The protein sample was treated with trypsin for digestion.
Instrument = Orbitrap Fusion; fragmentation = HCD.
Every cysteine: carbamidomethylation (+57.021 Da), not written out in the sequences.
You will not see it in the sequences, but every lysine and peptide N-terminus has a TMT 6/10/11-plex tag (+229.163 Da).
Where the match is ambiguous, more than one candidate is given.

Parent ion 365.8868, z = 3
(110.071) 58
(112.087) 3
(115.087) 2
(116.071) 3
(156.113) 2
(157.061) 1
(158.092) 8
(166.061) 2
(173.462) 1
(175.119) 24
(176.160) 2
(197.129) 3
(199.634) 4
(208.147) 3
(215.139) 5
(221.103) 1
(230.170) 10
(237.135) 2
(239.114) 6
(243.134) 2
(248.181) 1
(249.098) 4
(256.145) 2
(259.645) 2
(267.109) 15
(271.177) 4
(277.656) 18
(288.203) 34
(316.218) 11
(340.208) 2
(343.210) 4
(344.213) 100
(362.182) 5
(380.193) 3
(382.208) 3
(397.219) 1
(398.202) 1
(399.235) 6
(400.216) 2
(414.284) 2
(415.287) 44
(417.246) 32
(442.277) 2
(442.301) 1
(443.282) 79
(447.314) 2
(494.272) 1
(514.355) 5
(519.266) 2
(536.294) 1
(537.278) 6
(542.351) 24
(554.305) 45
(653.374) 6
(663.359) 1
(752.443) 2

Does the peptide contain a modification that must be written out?
No, nothing to report.

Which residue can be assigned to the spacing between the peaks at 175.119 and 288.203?
The separation is 113.084, consistent with leucine or isoleucine (L/I) at residue mass 113.084.

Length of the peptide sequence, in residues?
The peptide is 7 residues long.

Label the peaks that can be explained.
175.119 -> y1; 288.203 -> y2; 417.246 -> y3; 554.305 -> y4; 277.656 -> y4^2+; 653.374 -> y5; 752.443 -> y6; 344.213 -> b1; 443.282 -> b2; 542.351 -> b3; 340.208 -> b4^2+; 158.092 -> y1-17; 271.177 -> y2-17; 399.235 -> y3-18; 400.216 -> y3-17; 536.294 -> y4-18; 537.278 -> y4-17; 316.218 -> a1; 415.287 -> a2; 514.355 -> a3; 215.139 -> int(EL-28); 237.135 -> int(VH); 239.114 -> int(HE-28); 243.134 -> int(EL); 249.098 -> int(HE-18); 267.109 -> int(HE); 362.182 -> int(HEL-18); 380.193 -> int(HEL); 110.071 -> imm(H); 112.087 -> imm(R-17); 230.170 -> whole tag

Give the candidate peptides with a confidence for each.
1) NVVHELR (99%)

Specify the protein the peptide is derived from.
Cytoplasmic dynein 1 heavy chain 1 (DYNC1H1, Q14204), residues 957 to 963.

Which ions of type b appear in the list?
b1, b2, b3 and b4.

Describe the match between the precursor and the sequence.
Error -1.2 ppm vs. calculated m/z 365.8873.